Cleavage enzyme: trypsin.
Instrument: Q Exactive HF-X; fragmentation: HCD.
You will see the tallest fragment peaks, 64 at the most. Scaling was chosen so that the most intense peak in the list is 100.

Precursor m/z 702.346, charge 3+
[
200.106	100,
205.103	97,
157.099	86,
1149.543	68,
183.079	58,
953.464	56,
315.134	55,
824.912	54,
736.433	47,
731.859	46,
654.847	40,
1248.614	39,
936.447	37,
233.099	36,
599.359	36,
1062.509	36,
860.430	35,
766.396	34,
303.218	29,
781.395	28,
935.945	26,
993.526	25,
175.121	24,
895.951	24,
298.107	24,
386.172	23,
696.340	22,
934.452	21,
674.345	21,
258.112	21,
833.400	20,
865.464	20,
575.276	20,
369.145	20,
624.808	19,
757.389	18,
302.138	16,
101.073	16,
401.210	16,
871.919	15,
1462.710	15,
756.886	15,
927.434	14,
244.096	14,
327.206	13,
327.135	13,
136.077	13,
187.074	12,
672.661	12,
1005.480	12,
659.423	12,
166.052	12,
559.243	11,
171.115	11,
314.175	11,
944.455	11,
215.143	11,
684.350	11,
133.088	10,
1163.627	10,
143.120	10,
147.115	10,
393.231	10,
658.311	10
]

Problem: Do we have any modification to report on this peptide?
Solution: No reportable modification.

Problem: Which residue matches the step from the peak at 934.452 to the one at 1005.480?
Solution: The two peaks differ by 71.028; this matches alanine (A), residue mass 71.037.

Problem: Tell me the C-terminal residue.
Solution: R (arginine).

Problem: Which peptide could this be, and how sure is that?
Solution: AQDAASVDVVSGATHSSEAFR
Match confidence: 99%
Could also be: nothing close

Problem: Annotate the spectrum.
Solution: y1 at 175.121, y3 at 393.231, y6 at 696.340, y7 at 833.400, y8 at 934.452, y9 at 1005.480, y10 at 1062.509, y11 at 1149.543, y11^2 at 575.276, y12 at 1248.614, y12^2 at 624.808, y13^2 at 674.345, y14 at 1462.710, y14^2 at 731.859, y15^2 at 781.395, y16^2 at 824.912, y17^2 at 860.430, y18^2 at 895.951, y19^2 at 953.464, b2 at 200.106, b3 at 315.134, b4 at 386.172, y19-18^2 at 944.455, b2-17 at 183.079, b3-17 at 298.107, b4-17 at 369.145, DA internal at 187.074, QD internal at 244.096, DAA internal at 258.112, SVD internal at 302.138, VDV internal at 314.175, SVDV internal at 401.210, Imm-Q at 101.073
Probable co-eluting peptide: TMENDGYEAVQVGYQDKR (3+, m/z 701.66): b2 at 233.099, y2 at 303.218, y6 at 766.396, y7 at 865.464, y8 at 993.526, y10 at 1163.627